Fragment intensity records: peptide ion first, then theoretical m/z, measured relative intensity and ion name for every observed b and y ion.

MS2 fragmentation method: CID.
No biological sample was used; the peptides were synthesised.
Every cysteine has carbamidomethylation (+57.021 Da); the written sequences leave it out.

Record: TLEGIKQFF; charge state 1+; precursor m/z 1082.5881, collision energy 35
BEGIN PEAKS
m/z 344.182 I 0.49 b3
m/z 401.203 I 6.73 b4
m/z 441.213 I 1.78 y3
m/z 514.287 I 19.64 b5
m/z 569.308 I 39.92 y4
m/z 642.382 I 12.87 b6
m/z 682.392 I 4.76 y5
m/z 739.414 I 27.17 y6
m/z 770.441 I 87.89 b7
m/z 868.456 I 21.11 y7
m/z 917.509 I 100.00 b8
m/z 981.540 I 1.15 y8
END PEAKS

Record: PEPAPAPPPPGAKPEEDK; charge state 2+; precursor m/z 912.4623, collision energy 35
BEGIN PEAKS
m/z 262.140 I 0.25 y2
m/z 324.155 I 2.39 b3
m/z 391.182 I 0.89 y3
m/z 395.193 I 9.81 b4
m/z 485.746 I 0.27 y9++
m/z 492.245 I 1.68 b5
m/z 520.225 I 0.74 y4
m/z 534.272 I 3.30 y10++
m/z 563.282 I 12.73 b6
m/z 582.798 I 1.97 y11++
m/z 604.327 I 0.40 b13++
m/z 617.278 I 11.24 y5
m/z 631.325 I 29.88 y12++
m/z 660.335 I 3.34 b7
m/z 666.843 I 0.78 y13++
m/z 715.370 I 17.44 y14++
m/z 717.375 I 1.24 b15++
m/z 745.373 I 2.46 y6
m/z 750.888 I 2.39 y15++
m/z 757.388 I 1.73 b8
m/z 781.896 I 3.24 b16++
m/z 799.415 I 100.00 y16++
m/z 816.410 I 0.74 y7
m/z 839.410 I 39.84 b17++
m/z 863.936 I 1.84 y17++
m/z 873.431 I 0.51 y8
m/z 951.493 I 0.14 b10
m/z 970.484 I 2.63 y9
m/z 1008.515 I 0.57 b11
m/z 1067.537 I 9.39 y10
m/z 1079.552 I 2.82 b12
m/z 1164.589 I 11.27 y11
m/z 1207.647 I 11.98 b13
m/z 1261.642 I 75.29 y12
m/z 1304.700 I 0.31 b14
m/z 1332.679 I 2.53 y13
m/z 1429.732 I 34.84 y14
m/z 1433.742 I 2.66 b15
m/z 1500.769 I 1.40 y15
m/z 1562.785 I 2.08 b16
m/z 1597.822 I 2.53 y16
m/z 1677.812 I 0.96 b17
END PEAKS

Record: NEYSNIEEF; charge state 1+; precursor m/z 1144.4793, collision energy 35
BEGIN PEAKS
m/z 407.156 I 11.44 b3
m/z 424.171 I 0.46 y3
m/z 494.188 I 2.55 b4
m/z 537.255 I 2.15 y4
m/z 608.231 I 13.75 b5
m/z 651.298 I 5.30 y5
m/z 721.315 I 100.00 b6
m/z 738.330 I 11.79 y6
m/z 850.358 I 39.26 b7
m/z 901.394 I 22.92 y7
m/z 979.400 I 67.72 b8
m/z 1030.436 I 2.29 y8
END PEAKS

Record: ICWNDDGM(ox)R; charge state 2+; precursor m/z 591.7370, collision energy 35
BEGIN PEAKS
m/z 175.119 I 0.74 y1
m/z 274.122 I 30.05 b2
m/z 305.118 I 0.06 y5++
m/z 322.154 I 0.48 y2
m/z 362.140 I 0.14 y6++
m/z 379.176 I 7.78 y3
m/z 455.180 I 2.15 y7++
m/z 460.201 I 5.00 b3
m/z 494.203 I 9.96 y4
m/z 535.195 I 37.28 y8++
m/z 574.244 I 9.98 b4
m/z 609.230 I 8.70 y5
m/z 689.271 I 6.45 b5
m/z 723.273 I 20.14 y6
m/z 804.298 I 4.28 b6
m/z 861.320 I 0.26 b7
m/z 909.352 I 100.00 y7
m/z 1008.355 I 1.27 b8
m/z 1069.383 I 3.05 y8
END PEAKS

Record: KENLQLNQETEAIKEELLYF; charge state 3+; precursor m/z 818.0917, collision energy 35
BEGIN PEAKS
m/z 243.140 I 0.02 b4++
m/z 258.145 I 0.03 b2
m/z 307.169 I 0.01 b5++
m/z 329.150 I 6.91 y2
m/z 372.188 I 0.08 b3
m/z 442.234 I 0.93 y3
m/z 471.253 I 0.05 y7++
m/z 485.272 I 0.50 b4
m/z 527.795 I 0.06 y8++
m/z 549.283 I 0.36 b9++
m/z 555.318 I 1.00 y4
m/z 563.313 I 0.07 y9++
m/z 599.807 I 0.48 b10++
m/z 613.330 I 1.22 b5
m/z 627.834 I 0.12 y10++
m/z 664.328 I 0.95 b11++
m/z 684.360 I 0.29 y5
m/z 699.847 I 2.59 b12++
m/z 726.414 I 1.47 b6
m/z 756.389 I 4.14 b13++
m/z 806.909 I 0.36 y13++
m/z 813.403 I 0.01 y6
m/z 840.457 I 0.30 b7
m/z 863.930 I 0.18 y14++
m/z 884.957 I 0.95 b15++
m/z 920.472 I 0.17 y15++
m/z 941.498 I 1.55 y7
m/z 949.479 I 9.47 b16++
m/z 968.516 I 0.31 b8
m/z 984.502 I 0.19 y16++
m/z 1006.021 I 23.61 b17++
m/z 1041.044 I 0.12 y17++
m/z 1054.582 I 1.71 y8
m/z 1062.563 I 100.00 b18++
m/z 1097.559 I 0.38 b9
m/z 1125.619 I 0.29 y9
m/z 1144.094 I 17.93 b19++
m/z 1162.586 I 0.21 y19++
m/z 1198.606 I 0.14 b10
m/z 1254.662 I 0.15 y10
m/z 1327.649 I 0.17 b11
m/z 1355.709 I 0.06 y11
m/z 1398.686 I 0.20 b12
m/z 1511.770 I 0.76 b13
m/z 1639.865 I 0.03 b14
m/z 1726.853 I 0.01 y14
END PEAKS

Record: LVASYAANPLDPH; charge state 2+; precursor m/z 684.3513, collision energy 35
BEGIN PEAKS
m/z 213.160 I 4.31 b2
m/z 253.130 I 26.90 y2
m/z 284.197 I 3.12 b3
m/z 368.156 I 24.40 y3
m/z 371.229 I 2.85 b4
m/z 382.190 I 0.58 y7++
m/z 481.241 I 2.75 y4
m/z 499.241 I 3.14 y9++
m/z 534.292 I 8.76 b5
m/z 542.757 I 2.16 y10++
m/z 578.275 I 100.00 y11++
m/z 578.293 I 100.00 y5
m/z 605.329 I 12.63 b6
m/z 676.366 I 5.13 b7
m/z 692.336 I 17.54 y6
m/z 763.373 I 41.43 y7
m/z 790.409 I 27.54 b8
m/z 834.410 I 39.92 y8
m/z 887.462 I 2.28 b9
m/z 997.474 I 15.84 y9
m/z 1000.546 I 38.01 b10
m/z 1084.506 I 12.07 y10
m/z 1115.573 I 32.74 b11
m/z 1155.543 I 20.42 y11
m/z 1212.626 I 2.46 b12
m/z 1254.611 I 0.11 y12
END PEAKS

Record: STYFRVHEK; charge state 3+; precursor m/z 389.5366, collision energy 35
BEGIN PEAKS
m/z 138.581 I 0.05 y2++
m/z 147.113 I 2.75 y1
m/z 189.087 I 7.64 b2
m/z 207.111 I 0.32 y3++
m/z 256.645 I 0.26 y4++
m/z 276.155 I 1.38 y2
m/z 328.164 I 0.50 b5++
m/z 352.150 I 0.72 b3
m/z 377.698 I 22.84 b6++
m/z 408.230 I 7.11 y6++
m/z 413.214 I 0.59 y3
m/z 446.227 I 1.07 b7++
m/z 489.761 I 100.00 y7++
m/z 499.219 I 0.88 b4
m/z 510.749 I 5.54 b8++
m/z 512.283 I 0.54 y4
m/z 540.285 I 10.92 y8++
m/z 655.320 I 0.06 b5
m/z 668.384 I 0.05 y5
m/z 754.388 I 0.04 b6
m/z 815.452 I 0.09 y6
m/z 891.447 I 0.09 b7
END PEAKS

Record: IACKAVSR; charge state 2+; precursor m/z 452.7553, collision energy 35
BEGIN PEAKS
m/z 175.119 I 20.45 y1
m/z 185.128 I 28.17 b2
m/z 237.131 I 3.54 b4++
m/z 262.151 I 18.15 y2
m/z 322.183 I 0.81 b6++
m/z 345.159 I 31.67 b3
m/z 360.695 I 78.91 y6++
m/z 361.219 I 59.96 y3
m/z 396.213 I 62.74 y7++
m/z 432.257 I 100.00 y4
m/z 473.254 I 11.74 b4
m/z 544.291 I 16.35 b5
m/z 560.352 I 50.15 y5
m/z 643.360 I 12.85 b6
m/z 720.382 I 60.99 y6
m/z 730.392 I 15.77 b7
m/z 791.419 I 9.69 y7
END PEAKS

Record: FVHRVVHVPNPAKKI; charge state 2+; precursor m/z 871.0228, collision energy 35
BEGIN PEAKS
m/z 260.197 I 0.49 y2
m/z 384.203 I 3.27 b3
m/z 384.242 I 3.27 y7++
m/z 388.292 I 2.15 y3
m/z 438.254 I 1.07 b7++
m/z 487.788 I 3.07 b8++
m/z 540.304 I 1.93 b4
m/z 556.382 I 16.80 y5
m/z 593.336 I 8.31 b10++
m/z 639.373 I 6.68 b5
m/z 641.862 I 4.39 b11++
m/z 670.425 I 2.03 y6
m/z 677.381 I 17.46 b12++
m/z 738.441 I 13.93 b6
m/z 741.428 I 35.50 b13++
m/z 747.954 I 6.89 y13++
m/z 767.477 I 48.71 y7
m/z 797.489 I 8.34 y14++
m/z 805.476 I 94.58 b14++
m/z 875.500 I 9.19 b7
m/z 974.568 I 100.00 b8
m/z 1003.605 I 9.45 y9
m/z 1071.621 I 3.18 b9
m/z 1102.673 I 2.20 y10
m/z 1185.664 I 41.21 b10
m/z 1201.742 I 2.24 y11
m/z 1353.754 I 10.58 b12
m/z 1481.849 I 3.44 b13
END PEAKS

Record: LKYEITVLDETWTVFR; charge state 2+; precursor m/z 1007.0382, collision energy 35
BEGIN PEAKS
m/z 322.187 I 3.55 y2
m/z 405.250 I 3.54 b3
m/z 421.256 I 4.79 y3
m/z 522.303 I 9.90 y4
m/z 527.254 I 1.58 y8++
m/z 534.292 I 6.13 b4
m/z 538.305 I 1.16 b9++
m/z 633.330 I 1.43 y10++
m/z 647.376 I 13.68 b5
m/z 653.350 I 0.49 b11++
m/z 683.854 I 0.52 y11++
m/z 708.383 I 13.38 y5
m/z 740.396 I 1.42 y12++
m/z 746.390 I 1.54 b12++
m/z 748.424 I 8.53 b6
m/z 796.914 I 0.93 b13++
m/z 804.917 I 2.67 y13++
m/z 809.430 I 16.00 y6
m/z 846.448 I 1.29 b14++
m/z 847.492 I 35.33 b7
m/z 886.449 I 2.12 y14++
m/z 938.473 I 28.69 y7
m/z 950.496 I 9.98 y15++
m/z 960.576 I 30.25 b8
m/z 1053.500 I 60.01 y8
m/z 1075.603 I 13.42 b9
m/z 1166.584 I 100.00 y9
m/z 1204.646 I 7.84 b10
m/z 1265.652 I 31.37 y10
m/z 1305.694 I 6.45 b11
m/z 1366.700 I 61.47 y11
m/z 1479.784 I 16.50 y12
m/z 1491.773 I 6.46 b12
m/z 1592.821 I 2.80 b13
m/z 1608.827 I 8.44 y13
m/z 1691.889 I 3.75 b14
m/z 1771.890 I 17.97 y14
m/z 1838.958 I 2.54 b15
m/z 1899.985 I 0.13 y15
END PEAKS

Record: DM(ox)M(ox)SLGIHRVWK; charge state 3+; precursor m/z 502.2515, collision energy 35
BEGIN PEAKS
m/z 147.113 I 1.47 y1
m/z 167.100 I 0.05 y2++
m/z 263.070 I 20.76 b2
m/z 333.192 I 3.52 y2
m/z 363.214 I 12.34 y5++
m/z 410.105 I 6.42 b3
m/z 419.756 I 6.10 y6++
m/z 432.261 I 4.31 y3
m/z 448.267 I 53.86 y7++
m/z 459.196 I 18.49 b8++
m/z 497.137 I 1.46 b4
m/z 504.809 I 0.31 y8++
m/z 537.247 I 1.87 b9++
m/z 548.325 I 49.39 y9++
m/z 588.362 I 9.23 y4
m/z 610.221 I 2.11 b5
m/z 621.842 I 100.00 y10++
m/z 667.243 I 2.29 b6
m/z 679.821 I 10.76 b11++
m/z 725.421 I 6.93 y5
m/z 780.327 I 1.33 b7
m/z 838.505 I 1.36 y6
m/z 895.526 I 0.69 y7
m/z 917.386 I 0.55 b8
m/z 1008.610 I 0.05 y8
m/z 1073.487 I 0.16 b9
m/z 1095.642 I 0.18 y9
END PEAKS

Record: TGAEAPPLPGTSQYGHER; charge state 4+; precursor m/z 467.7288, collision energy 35
BEGIN PEAKS
m/z 147.745 I 0.07 y3+++
m/z 159.076 I 0.34 b2
m/z 166.752 I 0.33 y4+++
m/z 175.119 I 1.05 y1
m/z 221.107 I 0.23 y5+++
m/z 221.114 I 0.23 y3++
m/z 230.114 I 0.55 b3
m/z 304.162 I 0.42 y2
m/z 326.486 I 0.43 y8+++
m/z 331.156 I 0.09 y5++
m/z 345.493 I 1.27 y9+++
m/z 359.156 I 0.78 b4
m/z 377.844 I 46.90 y10+++
m/z 395.186 I 0.60 y6++
m/z 415.539 I 0.47 y11+++
m/z 430.193 I 2.21 b5
m/z 438.702 I 0.60 y7++
m/z 441.220 I 1.82 y3
m/z 447.890 I 3.00 y12+++
m/z 480.241 I 2.49 y13+++
m/z 489.225 I 0.27 y8++
m/z 498.242 I 0.73 y4
m/z 503.920 I 0.92 y14+++
m/z 527.246 I 10.10 b6
m/z 566.263 I 100.00 y10++
m/z 570.613 I 1.89 y16+++
m/z 589.620 I 0.67 y17+++
m/z 622.805 I 1.58 y11++
m/z 624.299 I 21.97 b7
m/z 661.305 I 0.21 y5
m/z 671.331 I 1.50 y12++
m/z 737.383 I 17.11 b8
m/z 755.376 I 0.03 y14++
m/z 782.873 I 0.13 b16++
m/z 789.364 I 0.56 y6
m/z 834.436 I 0.15 b9
END PEAKS